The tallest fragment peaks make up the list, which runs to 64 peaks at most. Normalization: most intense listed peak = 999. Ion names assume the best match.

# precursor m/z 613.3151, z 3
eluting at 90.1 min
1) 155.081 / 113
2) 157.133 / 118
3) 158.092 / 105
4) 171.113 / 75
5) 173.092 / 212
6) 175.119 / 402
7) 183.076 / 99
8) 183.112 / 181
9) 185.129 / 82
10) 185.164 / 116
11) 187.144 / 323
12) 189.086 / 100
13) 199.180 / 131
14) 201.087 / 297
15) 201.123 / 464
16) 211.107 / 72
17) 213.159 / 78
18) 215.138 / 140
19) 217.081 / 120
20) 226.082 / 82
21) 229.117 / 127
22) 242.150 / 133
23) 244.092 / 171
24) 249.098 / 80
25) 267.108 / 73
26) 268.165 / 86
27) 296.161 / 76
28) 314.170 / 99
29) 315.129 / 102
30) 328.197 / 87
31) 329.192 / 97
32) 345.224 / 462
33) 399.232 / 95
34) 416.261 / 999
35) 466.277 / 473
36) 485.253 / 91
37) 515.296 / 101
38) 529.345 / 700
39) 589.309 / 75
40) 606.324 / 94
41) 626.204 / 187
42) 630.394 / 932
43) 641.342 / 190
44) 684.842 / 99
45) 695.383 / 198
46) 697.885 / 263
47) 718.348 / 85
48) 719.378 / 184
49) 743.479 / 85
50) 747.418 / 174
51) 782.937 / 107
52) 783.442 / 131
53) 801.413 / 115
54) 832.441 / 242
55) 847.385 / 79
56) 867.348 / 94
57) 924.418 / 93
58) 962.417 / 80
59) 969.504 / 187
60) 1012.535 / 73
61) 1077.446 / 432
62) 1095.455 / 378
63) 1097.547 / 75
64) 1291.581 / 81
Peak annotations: 416.26 = y4; 630.39 = y6; 529.35 = y5; 201.12 = a2; 345.22 = y3; 1077.45 = b9-H2O; 175.12 = y1; 1095.46 = b9; 187.14 = int IT-CO; 215.14 = int IT; 242.15 = int LQ; 229.12 = b2; 157.13 = int LA-CO; 185.16 = int VL-CO; 158.09 = y1-NH3; 684.84 = y12++; 399.23 = y4-NH3; 328.20 = y3-NH3; 718.35 = b6-H2O; 743.48 = y7; 185.13 = int LA; 1291.58 = b11-H2O; 962.42 = b8-H2O; 249.10 = int HE-H2O; 847.39 = b7-H2O; 213.16 = int VL; 171.11 = int GL; 589.31 = b5-H2O; 267.11 = int HE; 211.11 = b2-H2O
Candidate: EVLQHEEDDITLAGLR, very high
Elemental formula: C78H128N22O29
Organism: Ruegeria pomeroyi
Measured neutral mass: 1836.923 Da
Stretches of unproven order: E1-V2, L3-Q4, H5-D9, G14-L15
Another precursor seems to contribute: EAILSENEAVLALQHHTQPPPR (4+, m/z 613.32): 201.09 = b2; 314.17 = b3; 466.28 = y4; 695.38 = y6; 832.44 = y7; 969.50 = y8

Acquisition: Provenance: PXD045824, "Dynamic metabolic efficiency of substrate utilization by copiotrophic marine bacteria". The study covers Alteromonas macleodii and Ruegeria pomeroyi DSS-3. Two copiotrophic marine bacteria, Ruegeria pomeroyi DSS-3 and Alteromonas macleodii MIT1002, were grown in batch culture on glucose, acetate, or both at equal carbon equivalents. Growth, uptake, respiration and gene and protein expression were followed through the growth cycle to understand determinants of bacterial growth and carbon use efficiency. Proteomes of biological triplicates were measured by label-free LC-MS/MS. Digestion of the proteins employed trypsin. Acquisition instrument: Orbitrap Fusion.